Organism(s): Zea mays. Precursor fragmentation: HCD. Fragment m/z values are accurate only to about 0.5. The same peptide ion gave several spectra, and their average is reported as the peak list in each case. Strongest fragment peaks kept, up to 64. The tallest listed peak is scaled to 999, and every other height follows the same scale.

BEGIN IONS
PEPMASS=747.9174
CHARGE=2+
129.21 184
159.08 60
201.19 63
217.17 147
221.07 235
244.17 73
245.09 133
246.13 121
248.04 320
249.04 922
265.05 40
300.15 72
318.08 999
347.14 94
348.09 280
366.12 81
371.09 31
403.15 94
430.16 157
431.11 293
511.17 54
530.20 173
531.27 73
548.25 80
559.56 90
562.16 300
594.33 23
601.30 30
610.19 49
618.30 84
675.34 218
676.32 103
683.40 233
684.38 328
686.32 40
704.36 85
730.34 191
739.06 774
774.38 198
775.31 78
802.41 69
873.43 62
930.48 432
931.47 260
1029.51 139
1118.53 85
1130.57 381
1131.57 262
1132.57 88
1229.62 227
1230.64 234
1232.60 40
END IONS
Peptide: QHVTVGVVGGSDLVK, probability 99%
Mods: none | Molecular formula: C65H111N19O21 | Matched intensity: 58% | Backbone bonds with an ion: 11 of 14
Marked peaks:
| m/z | ion |
|---|---|
| 246.13 | y2 +VK |
| 618.30 | y6 |
| 675.34 | y7 +G |
| 774.38 | y8 +V |
| 873.43 | y9 +V |
| 930.48 | y10 +G |
| 1029.51 | y11 +V |
| 1130.57 | y12 +T |
| 1229.62 | y13 +V |
| 684.38 | y14++ +H |
| 511.17 | b11++ |
| 601.30 | y6-NH3 |
| 248.04 | b2-H2O |
| 249.04 | b2-NH3 |
| 347.14 | b3-H2O |
| 348.09 | b3-NH3 |
| 548.25 | b5-NH3 |
| 704.36 | b7-NH3 |
| 802.41 | b8-H2O |
| 1118.53 | b12-H2O |
| 1232.60 | b13-NH3 |
| 594.33 | a6 |
| 739.06 | prec-H2O++ |
| 676.32 | y7 13C |
| 775.31 | y8 13C |
| 931.47 | y10 13C |
| 1131.57 | y12 13C |